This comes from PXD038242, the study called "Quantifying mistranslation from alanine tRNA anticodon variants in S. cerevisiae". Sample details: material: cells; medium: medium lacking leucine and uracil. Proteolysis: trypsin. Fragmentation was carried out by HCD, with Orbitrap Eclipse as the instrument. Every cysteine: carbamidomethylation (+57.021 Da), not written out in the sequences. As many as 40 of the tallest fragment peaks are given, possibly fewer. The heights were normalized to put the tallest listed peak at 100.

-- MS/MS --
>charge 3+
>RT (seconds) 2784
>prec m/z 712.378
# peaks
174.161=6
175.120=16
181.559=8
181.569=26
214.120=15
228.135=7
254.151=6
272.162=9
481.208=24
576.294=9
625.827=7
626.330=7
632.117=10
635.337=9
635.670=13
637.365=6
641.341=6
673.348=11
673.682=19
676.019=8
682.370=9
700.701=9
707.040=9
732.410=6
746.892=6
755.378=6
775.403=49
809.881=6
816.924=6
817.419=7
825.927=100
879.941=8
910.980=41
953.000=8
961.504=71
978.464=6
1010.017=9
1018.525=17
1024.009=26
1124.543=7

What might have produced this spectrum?
VNTK[Acetyl]TGEIVNRDESLVYR, probability 0.99

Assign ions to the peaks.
{"175.120": "y(1)", "214.120": "b(2)", "254.151": "internal-TK[Acetyl]-H2O", "272.162": "internal-TK[Acetyl]", "576.294": "y(9)^2", "625.827": "y(10)^2", "626.330": "y(10)^2 13C", "637.365": "y(5)", "641.341": "y(16)^3", "682.370": "y(11)^2", "746.892": "y(12)^2", "775.403": "y(13)^2", "816.924": "y(14)-H2O^2", "817.419": "y(14)-NH3^2", "825.927": "y(14)^2", "910.980": "y(15)^2", "961.504": "y(16)^2", "1010.017": "y(17)-NH3^2", "1018.525": "y(17)^2"}